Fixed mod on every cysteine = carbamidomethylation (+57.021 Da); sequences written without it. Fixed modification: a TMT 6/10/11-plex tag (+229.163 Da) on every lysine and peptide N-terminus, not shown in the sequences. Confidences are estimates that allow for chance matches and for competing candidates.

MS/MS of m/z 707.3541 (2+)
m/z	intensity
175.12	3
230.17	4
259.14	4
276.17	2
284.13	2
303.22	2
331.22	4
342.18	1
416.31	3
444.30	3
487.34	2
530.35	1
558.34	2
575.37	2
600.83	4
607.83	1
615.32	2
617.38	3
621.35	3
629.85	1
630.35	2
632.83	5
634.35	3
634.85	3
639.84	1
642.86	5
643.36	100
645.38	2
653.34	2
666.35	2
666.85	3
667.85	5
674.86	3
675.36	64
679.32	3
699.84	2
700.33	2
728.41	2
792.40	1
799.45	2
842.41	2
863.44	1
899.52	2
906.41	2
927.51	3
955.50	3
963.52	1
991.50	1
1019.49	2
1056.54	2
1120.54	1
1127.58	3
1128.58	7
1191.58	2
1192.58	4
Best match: TINSM[Oxidation]AQM[Oxidation]TR [90%]
Molecular formula: C53[13C]4H101N16[15N]O20S2
Calculated mass: 1412.6955 Da
Precursor mass error: -1.3 ppm
Matched intensity: 38%
Bonds covered: 8 of 9
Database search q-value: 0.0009
Peak identities: {"y_1": 175.12, "cleaved tag": 230.17, "y_2-NH3": 259.14, "y_2": 276.17, "a_1": 303.22, "b_1": 331.22, "a_2": 416.31, "b_2": 444.30, "a_3": 530.35, "b_3": 558.34, "a_4": 617.38, "b_4": 645.38, "precursor-CH4SO 2+": 675.36, "b_5-CH4SO": 728.41, "b_6-CH4SO": 799.45, "b_6": 863.44, "y_8-CH4SO": 906.41, "b_7-CH4SO": 927.51, "a_7": 963.52, "b_7": 991.50, "y_9-CH4SO": 1019.49, "b_8-H2O": 1120.54}

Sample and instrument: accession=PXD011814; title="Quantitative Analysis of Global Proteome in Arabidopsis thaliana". Source species: Arabidopsis thaliana. Recorded for this sample: material: seedling. The protease used was trypsin. The instrument was Q Exactive, and the fragmentation method was HCD.